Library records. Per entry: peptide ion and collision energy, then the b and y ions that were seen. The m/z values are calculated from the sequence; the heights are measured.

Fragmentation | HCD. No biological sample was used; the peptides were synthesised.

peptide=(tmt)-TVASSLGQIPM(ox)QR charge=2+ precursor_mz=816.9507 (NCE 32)
175.119 43 y1+
331.218 71 b1+
430.286 71 b2+
501.323 57 b3+
547.266 43 y4+
588.355 43 b4+
675.387 43 b5+
788.472 29 b6+
973.552 100 b8+
1086.636 100 b9+
1132.578 14 y10+
1203.615 29 y11+
1302.683 14 y12+

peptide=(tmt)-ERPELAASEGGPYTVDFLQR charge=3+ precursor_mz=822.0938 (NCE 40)
175.119 52 y1+
258.161 5 b2++
303.178 11 y2+
306.687 2 b3++
359.213 11 b1+
371.208 34 b4++
389.216 2 y6++
416.262 9 y3+
427.750 11 b5++
463.269 21 b6++
498.787 20 b7++
515.314 12 b2+
542.303 17 b8++
563.330 100 y4+
606.825 18 b9++
612.367 1 b3+
626.820 1 y11++
635.335 27 b10++
663.846 46 b11++
678.357 30 y5+
712.373 7 b12++
741.409 13 b4+
777.425 28 y6+
793.904 6 b13++
844.428 4 b14++
854.493 6 b5+
878.473 45 y7+
925.530 13 b6+
951.476 8 b16++
996.568 9 b7+
1041.536 27 y8+
1083.600 7 b8+
1138.589 16 y9+
1195.611 12 y10+
1212.642 10 b9+
1252.632 24 y11+
1269.664 10 b10+
1326.685 26 b11+
1381.675 5 y12+
1468.707 6 y13+
1539.744 3 y14+
1610.781 2 y15+
1949.960 2 y18+

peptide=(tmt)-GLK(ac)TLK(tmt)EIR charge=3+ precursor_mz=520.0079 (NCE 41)
175.119 98 y1+
285.694 9 b3++
287.192 17 b1+
288.203 78 y2+
336.218 10 b4++
387.755 3 y4++
400.276 17 b2+
417.246 6 y3+
444.297 6 y5++
494.821 8 y6++
570.381 28 b3+
571.389 59 b6++
579.874 19 y7++
635.910 100 b7++
636.416 67 y8++
671.429 34 b4+
774.503 7 y4+
784.513 13 b5+
887.588 3 y5+
988.635 7 y6+

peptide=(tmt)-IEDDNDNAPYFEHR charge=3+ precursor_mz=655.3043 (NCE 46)
175.119 90 y1+
312.178 70 y2+
343.254 81 b1+
441.220 11 y3+
472.297 59 b2+
587.324 82 b3+
588.289 39 y4+
702.351 100 b4+
751.352 38 y5+
816.394 23 b5+
848.405 45 y6+
919.442 5 y7+
931.421 55 b6+
1045.464 8 b7+

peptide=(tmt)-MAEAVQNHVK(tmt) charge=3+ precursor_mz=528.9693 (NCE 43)
306.705 16 y3++
361.211 18 b1+
363.727 2 y4++
376.276 100 y1+
432.248 18 b2+
475.344 61 y2+
555.782 1 b8++
561.290 57 b3+
612.403 11 y3+
632.328 64 b4+
726.446 4 y4+
731.396 21 b5+
859.455 9 b6+
973.497 6 b7+

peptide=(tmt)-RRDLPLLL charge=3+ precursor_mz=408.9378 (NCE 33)
132.102 20 y1+
245.186 6 y2+
271.690 3 b2++
329.203 16 b3++
385.745 12 b4++
420.271 2 y7++
434.272 23 b5++
490.814 100 b6++
547.356 19 b7++
657.399 1 b3+
980.620 1 b6+

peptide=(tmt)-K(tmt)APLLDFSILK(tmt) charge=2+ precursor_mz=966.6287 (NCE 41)
376.276 73 y1+
489.360 41 y2+
548.860 33 b6++
587.428 100 b1+
602.444 9 y3+
622.394 10 b7++
658.465 39 b2+
665.910 5 b8++
689.476 13 y4+
755.518 5 b3+
836.544 22 y5+
868.602 13 b4+
951.571 7 y6+
981.686 6 b5+
1096.713 33 b6+
1243.781 5 b7+
1274.792 8 y9+
1330.813 9 b8+
1345.829 6 y10+

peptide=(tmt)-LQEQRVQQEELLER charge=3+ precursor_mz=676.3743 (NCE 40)
175.119 100 y1+
304.162 10 y2+
343.254 31 b1+
417.246 10 y3+
442.761 12 b5++
471.313 32 b2+
492.295 3 b6++
530.330 24 y4+
556.325 10 b7++
600.355 33 b3+
620.354 11 b8++
650.354 2 y10++
659.372 19 y5+
684.875 24 b9++
714.384 22 y11++
728.414 13 b4+
749.397 70 b10++
778.905 4 y12++
788.415 15 y6+
805.939 23 b11++
842.934 8 y13++
862.481 6 b12++
916.473 15 y7+
927.002 17 b13++
1044.532 16 y8+
1143.600 20 y9+
1497.786 2 b10+

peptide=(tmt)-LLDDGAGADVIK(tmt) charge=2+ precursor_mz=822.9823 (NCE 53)
343.254 100 b1+
376.276 45 y1+
456.338 21 b2+
489.360 13 y2+
571.365 33 b3+
588.428 6 y3+
686.392 27 b4+
703.455 1 y4+
743.414 16 b5+
814.451 5 b6+
871.472 6 b7+
942.509 2 b8+
1057.536 5 b9+

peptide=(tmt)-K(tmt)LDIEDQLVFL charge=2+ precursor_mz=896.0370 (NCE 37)
279.170 7 y2+
529.337 6 b5++
586.850 68 b6++
650.879 100 b7++
700.512 1 b2+
707.421 32 b8++
756.956 5 b9++
815.539 4 b3+
1057.666 1 b5+
1172.693 5 b6+
1300.751 4 b7+
1413.835 2 b8+

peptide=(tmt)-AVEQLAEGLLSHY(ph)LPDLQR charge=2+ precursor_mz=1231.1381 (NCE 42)
175.119 40 y1+
301.207 91 b1+
303.178 9 y2+
400.276 47 b2+
416.262 100 y3+
529.318 75 b3+
531.289 7 y4+
628.341 28 y5+
657.377 78 b4+
741.425 7 y6+
770.461 36 b5+
841.498 25 b6+
970.541 17 b7+
1027.562 25 b8+
1121.514 5 y8+
1140.646 11 b9+
1208.546 6 y9+
1253.730 10 b10+
1321.630 8 y10+
1340.762 8 b11+

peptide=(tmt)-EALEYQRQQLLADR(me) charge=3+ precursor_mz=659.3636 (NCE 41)
189.135 100 y1+
304.162 5 y2+
359.213 21 b1+
375.199 12 y3+
429.246 1 y7++
430.250 28 b2+
488.283 13 y4+
507.296 2 y8++
543.334 26 b3+
560.303 7 b7++
571.325 1 y9++
601.367 11 y5+
624.333 3 b8++
652.857 12 y10++
672.377 43 b4+
688.362 15 b9++
717.378 2 y11++
729.425 9 y6+
744.904 9 b10++
773.920 2 y12++
801.446 5 b11++
809.439 8 y13++
835.440 10 b5+
836.965 3 b12++
857.484 8 y7+
894.478 6 b13++
963.498 5 b6+

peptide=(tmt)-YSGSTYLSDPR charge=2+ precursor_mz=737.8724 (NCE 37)
175.119 19 y1+
272.172 100 y2+
393.234 6 b1+
480.266 4 b2+
537.287 2 b3+
624.319 4 b4+
725.367 7 b5+
888.430 6 b6+
1001.514 3 b7+
1088.546 2 b8+
1203.573 16 b9+

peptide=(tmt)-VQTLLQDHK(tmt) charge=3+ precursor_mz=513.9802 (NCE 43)
257.171 31 y2++
314.684 5 y3++
329.239 30 b1+
376.276 74 y1+
457.297 58 b2+
513.335 69 y2+
558.345 100 b3+
628.362 20 y3+
671.429 52 b4+
756.420 7 y4+
784.513 12 b5+
869.504 5 y5+
912.572 2 b6+
1027.599 4 b7+